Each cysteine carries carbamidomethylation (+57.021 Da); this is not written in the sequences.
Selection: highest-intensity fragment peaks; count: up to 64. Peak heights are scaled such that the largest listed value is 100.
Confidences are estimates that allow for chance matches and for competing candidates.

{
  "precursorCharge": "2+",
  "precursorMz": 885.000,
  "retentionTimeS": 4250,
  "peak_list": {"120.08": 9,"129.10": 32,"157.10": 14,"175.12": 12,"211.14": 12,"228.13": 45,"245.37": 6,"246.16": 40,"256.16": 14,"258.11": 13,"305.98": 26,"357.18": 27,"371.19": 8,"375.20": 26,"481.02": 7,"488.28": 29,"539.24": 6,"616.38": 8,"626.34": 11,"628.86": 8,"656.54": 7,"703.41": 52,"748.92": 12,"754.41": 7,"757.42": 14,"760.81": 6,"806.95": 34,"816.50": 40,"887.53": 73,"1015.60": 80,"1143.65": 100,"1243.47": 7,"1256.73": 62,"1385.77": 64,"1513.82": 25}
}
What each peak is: 175.12: y1 +R | 246.16: y2 +A | 375.20: y3 +E | 488.28: y4 +L | 616.38: y5 +K | 703.41: y6 +S | 816.50: y7 +I | 887.53: y8 +A | 1015.60: y9 +Q | 1143.65: y10 +Q | 1256.73: y11 +L | 628.86: y11 2+ | 1385.77: y12 +E | 1513.82: y13 +Q | 757.42: y13 2+ | 806.95: y14 2+ +V | 157.10: b2 +GV | 256.16: b3 +V | 626.34: b6 +QEL | 754.41: b7 +Q | 748.92: y13-NH3 2+ | 129.10: a2 | 228.13: internal-VQ | 258.11: internal-QE | 357.18: internal-VQE | 371.19: internal-QEL
Likeliest peptide: GVVQELQQAISKLEAR
Match probability: 0.99
Lower-ranked matches: none close
PTMs: none | Theoretical neutral mass: 1767.9843 Da | Explained intensity: 91% | Measured neutral mass: 1767.985 Da

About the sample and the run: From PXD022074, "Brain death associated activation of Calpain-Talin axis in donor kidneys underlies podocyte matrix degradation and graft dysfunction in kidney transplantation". Derived from Homo sapiens. The sample: run type: fraction series; material: kidney cortex biopsy, pooled; fraction: gel slice 17. Proteins were cut into peptides with trypsin. These spectra were measured on Q Exactive HF.